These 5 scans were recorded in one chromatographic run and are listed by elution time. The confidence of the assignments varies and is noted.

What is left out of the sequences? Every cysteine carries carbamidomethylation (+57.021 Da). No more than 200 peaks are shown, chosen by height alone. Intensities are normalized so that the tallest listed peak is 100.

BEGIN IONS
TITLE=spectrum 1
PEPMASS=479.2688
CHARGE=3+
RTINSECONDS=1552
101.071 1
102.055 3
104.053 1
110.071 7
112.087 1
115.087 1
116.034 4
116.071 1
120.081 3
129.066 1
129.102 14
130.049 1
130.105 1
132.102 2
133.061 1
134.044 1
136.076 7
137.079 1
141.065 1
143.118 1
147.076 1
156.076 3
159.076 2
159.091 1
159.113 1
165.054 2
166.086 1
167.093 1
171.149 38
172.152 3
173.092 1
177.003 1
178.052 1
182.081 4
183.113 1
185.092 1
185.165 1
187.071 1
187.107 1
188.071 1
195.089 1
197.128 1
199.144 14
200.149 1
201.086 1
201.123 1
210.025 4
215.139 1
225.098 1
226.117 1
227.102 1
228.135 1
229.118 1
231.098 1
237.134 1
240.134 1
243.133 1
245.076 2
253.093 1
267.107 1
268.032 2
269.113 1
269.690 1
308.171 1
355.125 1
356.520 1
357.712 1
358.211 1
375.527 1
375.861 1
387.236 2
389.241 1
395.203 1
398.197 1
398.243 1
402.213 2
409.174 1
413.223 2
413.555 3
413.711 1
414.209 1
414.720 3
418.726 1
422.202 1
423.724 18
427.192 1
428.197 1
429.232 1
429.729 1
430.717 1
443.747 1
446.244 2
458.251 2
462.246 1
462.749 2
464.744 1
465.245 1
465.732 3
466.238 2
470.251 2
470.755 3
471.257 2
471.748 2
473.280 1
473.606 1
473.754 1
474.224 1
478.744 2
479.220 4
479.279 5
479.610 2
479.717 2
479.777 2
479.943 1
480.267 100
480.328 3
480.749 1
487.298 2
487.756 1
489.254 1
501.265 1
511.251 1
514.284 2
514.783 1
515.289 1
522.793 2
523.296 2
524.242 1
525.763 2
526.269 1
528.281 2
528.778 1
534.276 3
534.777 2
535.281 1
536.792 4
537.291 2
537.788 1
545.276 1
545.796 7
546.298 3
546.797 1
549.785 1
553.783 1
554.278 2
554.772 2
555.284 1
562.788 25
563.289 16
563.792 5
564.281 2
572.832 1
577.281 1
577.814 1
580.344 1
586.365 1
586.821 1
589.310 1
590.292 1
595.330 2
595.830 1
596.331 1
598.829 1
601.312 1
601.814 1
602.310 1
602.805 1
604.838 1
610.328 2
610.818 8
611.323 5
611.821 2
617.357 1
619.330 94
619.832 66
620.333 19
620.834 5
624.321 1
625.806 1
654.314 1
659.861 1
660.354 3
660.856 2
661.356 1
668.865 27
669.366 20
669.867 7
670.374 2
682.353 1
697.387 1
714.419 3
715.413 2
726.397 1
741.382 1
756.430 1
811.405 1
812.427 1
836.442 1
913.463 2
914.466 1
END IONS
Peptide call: VVLGHSERRHVF (prob. 98%)
Modifications: none
Formula: C64H102N22O16
Matched intensity: 56%
Order not fixed by the main ion series: H5-E7, H10-V11
Fragment ions: 102.055 Imm-E | 110.071 Imm-H | 112.087 Imm-R-NH3 | 120.081 Imm-F | 166.086 y1+ | 167.093 int GH-CO | 171.149 a2+ | 172.152 a2+ isotope | 195.089 int GH | 199.144 b2+ | 200.149 b2+ isotope | 225.098 int HS | 237.134 int HV | 308.171 int LGH | 357.712 y5++ | 358.211 y5++ isotope | 375.527 y9+++ | 375.861 y9+++ isotope | 395.203 int LGHS | 402.213 y3+ | 413.223 y6-H2O++ | 446.244 y11+++ | 525.763 y8-NH3++ | 526.269 y8-NH3++ isotope | 534.276 y8++ | 534.777 y8++ isotope | 535.281 y8++ 2nd isotope | 553.783 y9-H2O++ | 554.278 y9-NH3++ | 562.788 y9++ | 563.289 y9++ isotope | 563.792 y9++ 2nd isotope | 577.814 b10-NH3++ | 610.328 y10-H2O++ | 610.818 y10-NH3++ | 611.323 y10-NH3++ isotope | 611.821 y10-NH3++ 2nd isotope | 619.330 y10++ | 619.832 y10++ isotope | 620.333 y10++ 2nd isotope | 620.834 y10++ 3rd isotope | 659.861 y11-H2O++ | 660.354 y11-NH3++ | 660.856 y11-NH3++ isotope | 661.356 y11-NH3++ 2nd isotope | 668.865 y11++ | 669.366 y11++ isotope | 669.867 y11++ 2nd isotope | 670.374 y11++ 3rd isotope | 697.387 y5-NH3+ | 714.419 y5+ | 913.463 y7-NH3+ | 914.466 y7-NH3+ isotope

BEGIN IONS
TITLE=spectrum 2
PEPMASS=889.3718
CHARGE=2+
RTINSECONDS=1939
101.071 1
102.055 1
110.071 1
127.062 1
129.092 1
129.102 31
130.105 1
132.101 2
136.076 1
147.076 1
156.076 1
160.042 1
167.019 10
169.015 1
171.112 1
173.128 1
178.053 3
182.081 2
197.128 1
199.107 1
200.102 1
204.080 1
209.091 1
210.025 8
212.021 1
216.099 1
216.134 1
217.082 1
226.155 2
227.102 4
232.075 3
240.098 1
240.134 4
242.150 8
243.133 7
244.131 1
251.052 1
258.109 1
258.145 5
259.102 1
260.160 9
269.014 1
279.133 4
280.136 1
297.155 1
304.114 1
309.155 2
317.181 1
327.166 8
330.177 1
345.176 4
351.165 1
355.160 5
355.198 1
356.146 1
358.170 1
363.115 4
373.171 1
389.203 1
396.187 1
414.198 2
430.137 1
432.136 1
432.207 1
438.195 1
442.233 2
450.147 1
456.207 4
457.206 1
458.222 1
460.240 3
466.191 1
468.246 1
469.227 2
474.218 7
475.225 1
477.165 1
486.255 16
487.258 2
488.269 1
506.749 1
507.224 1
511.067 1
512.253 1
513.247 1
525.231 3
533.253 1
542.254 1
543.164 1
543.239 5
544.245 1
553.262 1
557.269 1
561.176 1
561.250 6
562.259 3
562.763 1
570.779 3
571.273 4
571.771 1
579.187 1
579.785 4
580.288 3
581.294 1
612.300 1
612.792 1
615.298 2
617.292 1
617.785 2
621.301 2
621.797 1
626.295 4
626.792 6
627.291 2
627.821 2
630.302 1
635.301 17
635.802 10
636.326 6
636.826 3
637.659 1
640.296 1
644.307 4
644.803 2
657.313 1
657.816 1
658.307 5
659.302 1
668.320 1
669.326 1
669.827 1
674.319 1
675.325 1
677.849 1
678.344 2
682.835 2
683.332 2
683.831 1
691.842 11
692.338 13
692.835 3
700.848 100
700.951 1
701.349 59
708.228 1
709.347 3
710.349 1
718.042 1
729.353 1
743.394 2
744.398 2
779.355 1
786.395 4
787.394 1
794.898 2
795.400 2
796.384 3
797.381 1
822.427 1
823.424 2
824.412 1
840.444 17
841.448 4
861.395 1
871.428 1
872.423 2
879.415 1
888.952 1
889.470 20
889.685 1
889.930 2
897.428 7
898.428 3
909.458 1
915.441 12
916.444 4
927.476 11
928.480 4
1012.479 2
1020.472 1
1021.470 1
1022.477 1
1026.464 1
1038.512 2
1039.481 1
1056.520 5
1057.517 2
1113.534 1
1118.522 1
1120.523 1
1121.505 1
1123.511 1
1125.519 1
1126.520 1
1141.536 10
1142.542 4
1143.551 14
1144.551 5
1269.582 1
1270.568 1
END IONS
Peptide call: unknown

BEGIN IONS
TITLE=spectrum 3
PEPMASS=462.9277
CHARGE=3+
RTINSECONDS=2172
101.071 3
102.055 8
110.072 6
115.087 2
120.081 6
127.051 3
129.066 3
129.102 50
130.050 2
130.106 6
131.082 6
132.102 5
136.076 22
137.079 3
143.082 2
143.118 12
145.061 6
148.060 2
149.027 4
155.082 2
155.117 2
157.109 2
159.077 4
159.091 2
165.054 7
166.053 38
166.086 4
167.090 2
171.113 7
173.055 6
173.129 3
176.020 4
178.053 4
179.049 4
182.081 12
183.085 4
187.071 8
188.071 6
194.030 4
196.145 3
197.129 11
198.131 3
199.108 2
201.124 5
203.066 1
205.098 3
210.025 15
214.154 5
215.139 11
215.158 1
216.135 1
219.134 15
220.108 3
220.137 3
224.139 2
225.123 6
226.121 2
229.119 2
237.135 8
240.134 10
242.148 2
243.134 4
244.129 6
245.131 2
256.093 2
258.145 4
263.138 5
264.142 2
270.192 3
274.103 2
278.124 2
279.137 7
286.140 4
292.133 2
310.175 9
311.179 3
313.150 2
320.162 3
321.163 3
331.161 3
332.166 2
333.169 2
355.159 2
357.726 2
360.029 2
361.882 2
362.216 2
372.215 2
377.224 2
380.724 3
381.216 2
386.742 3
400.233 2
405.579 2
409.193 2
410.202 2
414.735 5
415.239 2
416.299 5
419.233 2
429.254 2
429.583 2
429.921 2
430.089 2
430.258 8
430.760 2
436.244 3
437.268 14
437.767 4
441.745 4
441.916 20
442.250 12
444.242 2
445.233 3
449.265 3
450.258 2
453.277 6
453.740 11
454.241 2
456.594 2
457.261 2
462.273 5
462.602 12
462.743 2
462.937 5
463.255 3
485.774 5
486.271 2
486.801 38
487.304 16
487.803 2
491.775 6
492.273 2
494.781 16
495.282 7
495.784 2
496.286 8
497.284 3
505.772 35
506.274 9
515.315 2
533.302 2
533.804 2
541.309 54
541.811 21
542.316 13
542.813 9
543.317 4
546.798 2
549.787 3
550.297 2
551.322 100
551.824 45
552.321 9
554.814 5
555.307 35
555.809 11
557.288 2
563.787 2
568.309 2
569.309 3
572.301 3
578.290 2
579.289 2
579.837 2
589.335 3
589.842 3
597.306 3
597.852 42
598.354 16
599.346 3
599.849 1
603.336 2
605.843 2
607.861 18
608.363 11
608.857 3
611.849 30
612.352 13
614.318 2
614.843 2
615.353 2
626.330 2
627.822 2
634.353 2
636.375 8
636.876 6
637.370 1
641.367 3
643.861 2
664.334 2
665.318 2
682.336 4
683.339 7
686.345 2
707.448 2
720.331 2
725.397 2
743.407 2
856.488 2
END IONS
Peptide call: DGLEVTAREKRL (prob. 99%)
Modifications: none
Formula: C58H103N19O20
Matched intensity: 24%
Order not fixed by the main ion series: A7-E9, K10-R11
Fragment ions: 102.055 Imm-E | 132.102 y1+ | 145.061 a2+ | 173.055 b2+ | 258.145 a3+ | 270.192 y2-H2O+ | 286.140 b3+ | 386.742 y6++ | 405.579 y10+++ | 416.299 y3+ | 437.268 y7++ | 437.767 y7++ isotope | 486.801 y8++ | 487.304 y8++ isotope | 487.803 y8++ 2nd isotope | 551.322 y9++ | 551.824 y9++ isotope | 552.321 y9++ 2nd isotope | 599.346 y10-NH3++ | 599.849 y10-NH3++ isotope | 607.861 y10++ | 608.363 y10++ isotope | 636.375 y11++ | 636.876 y11++ isotope

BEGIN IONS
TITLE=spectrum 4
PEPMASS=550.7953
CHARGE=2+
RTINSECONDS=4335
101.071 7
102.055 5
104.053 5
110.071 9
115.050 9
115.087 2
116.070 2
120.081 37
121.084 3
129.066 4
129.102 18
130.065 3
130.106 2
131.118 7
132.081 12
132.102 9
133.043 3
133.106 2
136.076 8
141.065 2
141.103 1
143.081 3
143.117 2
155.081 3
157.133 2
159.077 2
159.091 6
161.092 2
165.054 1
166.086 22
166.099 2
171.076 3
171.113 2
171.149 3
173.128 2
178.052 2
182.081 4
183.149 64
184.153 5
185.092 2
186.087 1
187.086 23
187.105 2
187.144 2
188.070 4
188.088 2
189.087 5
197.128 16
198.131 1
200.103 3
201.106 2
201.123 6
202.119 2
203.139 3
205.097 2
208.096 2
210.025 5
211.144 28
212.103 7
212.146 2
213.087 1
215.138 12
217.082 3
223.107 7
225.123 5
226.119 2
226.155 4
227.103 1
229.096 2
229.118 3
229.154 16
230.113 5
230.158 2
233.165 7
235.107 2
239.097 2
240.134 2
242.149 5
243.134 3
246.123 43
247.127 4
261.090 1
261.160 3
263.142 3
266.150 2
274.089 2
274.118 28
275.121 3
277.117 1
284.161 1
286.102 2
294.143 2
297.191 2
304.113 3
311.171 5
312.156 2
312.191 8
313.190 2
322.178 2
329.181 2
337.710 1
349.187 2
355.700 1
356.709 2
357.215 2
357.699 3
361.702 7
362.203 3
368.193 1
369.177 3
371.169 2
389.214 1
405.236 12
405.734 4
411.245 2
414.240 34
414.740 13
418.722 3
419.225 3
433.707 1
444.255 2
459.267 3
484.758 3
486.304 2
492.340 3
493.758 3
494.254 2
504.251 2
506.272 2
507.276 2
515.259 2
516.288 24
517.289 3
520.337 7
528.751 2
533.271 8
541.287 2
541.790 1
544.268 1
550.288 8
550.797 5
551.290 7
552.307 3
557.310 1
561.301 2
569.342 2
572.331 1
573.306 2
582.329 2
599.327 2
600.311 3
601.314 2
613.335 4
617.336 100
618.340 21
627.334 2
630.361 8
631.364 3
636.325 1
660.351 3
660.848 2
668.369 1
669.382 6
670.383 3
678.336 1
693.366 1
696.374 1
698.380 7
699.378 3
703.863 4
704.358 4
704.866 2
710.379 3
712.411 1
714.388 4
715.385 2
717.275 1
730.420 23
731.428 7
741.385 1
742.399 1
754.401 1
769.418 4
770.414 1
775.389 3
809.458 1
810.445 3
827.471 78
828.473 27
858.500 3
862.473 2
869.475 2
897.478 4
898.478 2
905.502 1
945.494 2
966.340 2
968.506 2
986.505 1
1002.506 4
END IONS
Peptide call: SWPITGGRNL (prob. 98%)
Modifications: none
Formula: C49H77N15O14
Matched intensity: 52%
Order not fixed by the main ion series: G7-N9
Fragment ions: 115.050 int GG | 132.102 y1+ | 133.106 y1+ isotope | 141.065 int TG-H2O | 159.077 int TG | 159.091 Imm-W | 183.149 int PI-CO | 184.153 int PI-CO isotope | 187.144 int IT-CO | 197.128 int IT-H2O | 198.131 int IT-H2O isotope | 211.144 int PI | 212.146 int PI isotope | 215.138 int IT | 229.118 y2-NH3+ | 246.123 a2+ | 247.127 a2+ isotope | 274.118 b2+ | 275.121 b2+ isotope | 312.191 int PIT | 329.181 int ITGG | 356.709 y7-H2O++ | 371.169 b3+ | 405.236 y8-H2O++ | 414.240 y8++ | 414.740 y8++ isotope | 459.267 y4+ | 507.276 y9++ | 516.288 y5+ | 517.289 y5+ isotope | 550.797 parent++ | 599.327 y6-H2O+ | 600.311 y6-NH3+ | 601.314 y6-NH3+ isotope | 617.336 y6+ | 618.340 y6+ isotope | 712.411 y7-H2O+ | 730.420 y7+ | 731.428 y7+ isotope | 809.458 y8-H2O+ | 810.445 y8-NH3+ | 827.471 y8+ | 828.473 y8+ isotope

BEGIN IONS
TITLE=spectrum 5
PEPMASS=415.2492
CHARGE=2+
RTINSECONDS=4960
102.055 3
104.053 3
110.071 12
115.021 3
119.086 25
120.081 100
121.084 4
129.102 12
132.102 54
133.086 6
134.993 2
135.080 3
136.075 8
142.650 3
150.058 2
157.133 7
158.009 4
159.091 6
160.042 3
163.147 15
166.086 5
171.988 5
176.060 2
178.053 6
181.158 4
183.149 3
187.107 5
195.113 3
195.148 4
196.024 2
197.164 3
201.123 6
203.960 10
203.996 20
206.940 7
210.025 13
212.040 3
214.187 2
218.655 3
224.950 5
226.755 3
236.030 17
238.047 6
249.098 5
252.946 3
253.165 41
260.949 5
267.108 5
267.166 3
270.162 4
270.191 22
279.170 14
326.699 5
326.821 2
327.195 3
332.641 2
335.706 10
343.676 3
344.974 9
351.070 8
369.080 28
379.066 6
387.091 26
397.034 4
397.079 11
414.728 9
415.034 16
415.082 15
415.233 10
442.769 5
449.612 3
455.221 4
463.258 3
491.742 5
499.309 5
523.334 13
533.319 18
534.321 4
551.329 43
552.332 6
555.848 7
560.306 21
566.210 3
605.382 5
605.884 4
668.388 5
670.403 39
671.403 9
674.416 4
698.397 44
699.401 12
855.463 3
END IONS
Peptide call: LRPPSFL (prob. 60%)
Fragment ions: 120.081 Imm-F | 121.084 Imm-F isotope | 132.102 y1+ | 195.113 int PP | 253.165 b2-NH3+ | 267.166 b5-H2O++ | 270.191 b2+ | 279.170 y2+ | 463.258 y4+ | 523.334 a5+ | 533.319 b5-H2O+ | 534.321 b5-H2O+ isotope | 551.329 b5+ | 552.332 b5+ isotope | 560.306 y5+ | 670.403 a6+ | 671.403 a6+ isotope | 698.397 b6+ | 699.401 b6+ isotope

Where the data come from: Species sampled: Homo sapiens. Sample details: material: prefrontal cortex, sarkosyl-insoluble filament extract; clinical group: FTLD-TDP type C; extract: sarkosyl-insoluble, chymotrypsin digest; fraction: 1. Protease: chymotrypsin. Spectra were acquired by HCD fragmentation; the instrument was Q Exactive Plus.